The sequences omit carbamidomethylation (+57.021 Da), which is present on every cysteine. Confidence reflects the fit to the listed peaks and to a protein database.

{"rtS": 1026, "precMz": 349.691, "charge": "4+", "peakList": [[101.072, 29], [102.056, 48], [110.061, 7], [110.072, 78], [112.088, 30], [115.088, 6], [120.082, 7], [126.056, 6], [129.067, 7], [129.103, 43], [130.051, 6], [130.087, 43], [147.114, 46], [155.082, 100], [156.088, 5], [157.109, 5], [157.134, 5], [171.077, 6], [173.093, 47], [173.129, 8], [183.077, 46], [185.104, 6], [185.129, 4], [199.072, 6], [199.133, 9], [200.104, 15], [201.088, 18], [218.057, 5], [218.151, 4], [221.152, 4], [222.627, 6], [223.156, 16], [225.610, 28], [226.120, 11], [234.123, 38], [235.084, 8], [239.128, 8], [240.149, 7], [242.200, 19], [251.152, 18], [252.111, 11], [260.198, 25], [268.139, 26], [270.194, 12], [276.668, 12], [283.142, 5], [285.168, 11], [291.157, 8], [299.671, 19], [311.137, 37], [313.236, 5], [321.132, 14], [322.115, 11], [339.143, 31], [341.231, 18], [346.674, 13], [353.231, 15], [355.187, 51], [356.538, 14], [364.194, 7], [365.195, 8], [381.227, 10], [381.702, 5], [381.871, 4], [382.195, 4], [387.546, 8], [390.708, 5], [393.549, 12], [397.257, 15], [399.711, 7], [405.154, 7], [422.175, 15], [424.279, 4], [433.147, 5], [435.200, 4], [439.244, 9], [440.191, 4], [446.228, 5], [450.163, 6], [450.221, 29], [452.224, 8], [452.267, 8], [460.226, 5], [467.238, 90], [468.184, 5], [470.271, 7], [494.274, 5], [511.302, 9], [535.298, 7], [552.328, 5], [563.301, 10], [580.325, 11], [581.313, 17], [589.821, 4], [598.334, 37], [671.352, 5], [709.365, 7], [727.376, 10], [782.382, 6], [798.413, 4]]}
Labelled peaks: 147.114 y(1)+ +K, 260.198 y(2)+ +I, 397.257 y(3)+ +H, 199.133 y(3)++, 511.302 y(4)+ +N, 727.376 y(6)+ +ES, 364.194 y(6)++, 356.538 y(9)+++ +RIA, 201.088 b(2)+ +EA, 598.334 b(5)+ +QRI, 299.671 b(5)++, 798.413 b(7)+ +AE, 399.711 b(7)++, 129.103 y(1)-H2O+, 130.087 y(1)-NH3+, 494.274 y(4)-NH3+, 709.365 y(6)-H2O+, 355.187 y(6)-H2O++, 589.821 y(10)-NH3++, 183.077 b(2)-H2O+, 311.137 b(3)-H2O+, 467.238 b(4)-H2O+, 234.123 b(4)-H2O++, 580.325 b(5)-H2O+, 581.313 b(5)-NH3+, 291.157 b(5)-NH3++, 390.708 b(7)-H2O++, 102.056 a(1)+, 173.093 a(2)+, 157.134 IA-CO internal, 185.129 IA internal, 200.104 AQ internal, 223.156 HI-CO internal, 242.200 RI-CO internal, 251.152 HI internal, 252.111 NH internal, 270.194 RI internal, 285.168 QR internal, 321.132 SNH-H2O internal, 339.143 SNH internal, 341.231 RIA internal, 365.195 NHI internal, 468.184 ESNH internal, 470.271 RIAE internal, 101.072 immonium Q, 110.072 immonium H, 112.088 immonium R-NH3
Candidate sequences:
- EAQRIAESNHIK [99%]
Elemental formula: C58H98N20O20; Calculated monoisotopic mass: 1394.7266 Da; Explained intensity: 67%; Bond coverage: 9 of 11; Observed mass: 1394.735 Da; Order not fixed by the main ion series: E1-A2, R4-I5

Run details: Material from Homo sapiens was analysed. The sample: method: Q Exactive, LC-MS/MS. Digest: trypsin. Dissociation method: HCD.